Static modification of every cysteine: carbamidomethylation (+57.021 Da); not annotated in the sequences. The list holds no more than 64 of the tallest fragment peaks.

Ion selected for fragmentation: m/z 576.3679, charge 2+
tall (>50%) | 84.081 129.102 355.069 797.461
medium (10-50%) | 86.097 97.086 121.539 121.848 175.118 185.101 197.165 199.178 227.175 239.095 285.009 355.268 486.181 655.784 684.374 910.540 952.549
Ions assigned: 797.461: y7 | 84.081: immonium K-NH3 | 910.540: y8 | 684.374: y6 | 355.268: b3 | 86.097: immonium L/I | 175.118: y1
Proposed peptide: KLILTHISAR
Assignment confidence: 0.90
Mods: none | Error: +2.3 ppm | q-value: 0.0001 | Protein's organism: Bacillus atrophaeus

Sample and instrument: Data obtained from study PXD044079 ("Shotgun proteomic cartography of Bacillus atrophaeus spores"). Sample from Bacillus atrophaeus ATCC 9372. The sample: strain: ATCC 9372; material: spores; extract: SDS-PAGE single band, trypsin digest. Digestion protease: trypsin. MS/MS acquired on Q Exactive HF.